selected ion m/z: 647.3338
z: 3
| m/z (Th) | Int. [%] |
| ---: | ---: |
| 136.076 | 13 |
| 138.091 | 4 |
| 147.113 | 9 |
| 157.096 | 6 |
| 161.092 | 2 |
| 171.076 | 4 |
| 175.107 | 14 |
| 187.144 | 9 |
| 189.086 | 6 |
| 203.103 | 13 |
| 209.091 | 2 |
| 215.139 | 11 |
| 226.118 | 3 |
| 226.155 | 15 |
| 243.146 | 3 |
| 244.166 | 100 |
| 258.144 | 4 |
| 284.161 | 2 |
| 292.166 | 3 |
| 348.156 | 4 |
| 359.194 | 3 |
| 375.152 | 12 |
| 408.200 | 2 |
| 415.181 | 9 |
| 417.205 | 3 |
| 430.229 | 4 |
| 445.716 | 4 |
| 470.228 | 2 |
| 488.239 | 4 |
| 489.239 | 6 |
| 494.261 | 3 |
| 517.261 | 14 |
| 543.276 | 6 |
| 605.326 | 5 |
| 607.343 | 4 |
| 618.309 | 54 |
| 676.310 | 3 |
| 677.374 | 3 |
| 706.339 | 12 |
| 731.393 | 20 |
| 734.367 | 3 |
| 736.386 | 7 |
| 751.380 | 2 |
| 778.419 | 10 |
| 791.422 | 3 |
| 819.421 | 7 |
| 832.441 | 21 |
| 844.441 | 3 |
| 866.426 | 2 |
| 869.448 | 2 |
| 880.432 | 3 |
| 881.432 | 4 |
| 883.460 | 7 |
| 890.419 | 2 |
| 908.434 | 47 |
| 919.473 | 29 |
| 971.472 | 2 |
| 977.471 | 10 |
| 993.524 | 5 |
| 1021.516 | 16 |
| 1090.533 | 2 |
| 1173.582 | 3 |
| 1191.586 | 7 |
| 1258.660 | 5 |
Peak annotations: no ion series assigned
Top hit: unassigned
Neutral mass: 1938.980 Da

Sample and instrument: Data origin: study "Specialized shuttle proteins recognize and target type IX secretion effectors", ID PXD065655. Origin (species): Flavobacterium johnsoniae. Digest: trypsin. The instrument used was Q Exactive Plus. Where isotope peaks gave a fragment's charge, it was converted to its singly charged m/z.